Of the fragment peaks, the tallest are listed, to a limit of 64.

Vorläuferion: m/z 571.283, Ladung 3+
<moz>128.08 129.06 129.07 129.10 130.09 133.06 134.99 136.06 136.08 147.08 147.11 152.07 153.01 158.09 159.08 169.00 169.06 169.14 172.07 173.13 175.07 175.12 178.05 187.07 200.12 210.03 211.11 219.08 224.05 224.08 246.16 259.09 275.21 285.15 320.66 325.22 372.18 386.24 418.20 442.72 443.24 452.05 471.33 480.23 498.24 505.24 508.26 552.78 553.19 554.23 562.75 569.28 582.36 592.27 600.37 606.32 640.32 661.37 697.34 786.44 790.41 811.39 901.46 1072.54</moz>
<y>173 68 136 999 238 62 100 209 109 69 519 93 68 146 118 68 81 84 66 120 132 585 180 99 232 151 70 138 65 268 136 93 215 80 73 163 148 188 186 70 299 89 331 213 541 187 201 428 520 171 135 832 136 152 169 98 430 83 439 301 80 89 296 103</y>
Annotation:
AG internal 129.07
y(1)-H2O 129.10
y(1)-NH3 130.09
y(1) 147.11
SA internal 159.08
GE-H2O internal 169.06
GN internal 172.07
GE internal 187.07
b(1) 200.12
EE internal 259.09
y(2) 275.21
b(5)++ 285.15
b(6)++ 320.66
PVK internal 325.22
y(8)-NH3++ 442.72
y(4) 471.33
b(4)-H2O 480.23
b(4) 498.24
y(9)++ 508.26
b(5) 569.28
y(5)-H2O 582.36
y(5) 600.37
b(6) 640.32
b(7) 697.34
y(7) 786.44
b(8) 811.39
y(8) 901.46
y(10) 1072.54
Interpretation: [Carbamyl]-RPNSAAGNDGEEPVKK
Estimated confidence: strong
Modifications: carbamylation on the N-terminus
Chemical formula: C69H114N24O27
Intensity explained: 55%
Neutral mass: 1710.827 Da

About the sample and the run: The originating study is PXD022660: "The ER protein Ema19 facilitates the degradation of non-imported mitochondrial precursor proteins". Species listed for the study: Chlamydomonas reinhardtii and Saccharomyces cerevisiae. Sample details: material: cell lysate; medium: full medium with 2% glucose; extract: GFP-Trap co-immunoprecipitation, on-bead tryptic digest. Peptides were produced with trypsin as the protease. The peptides were measured on Q Exactive HF. Fragment m/z values are singly charged equivalents where a charge could be assigned, and as recorded otherwise.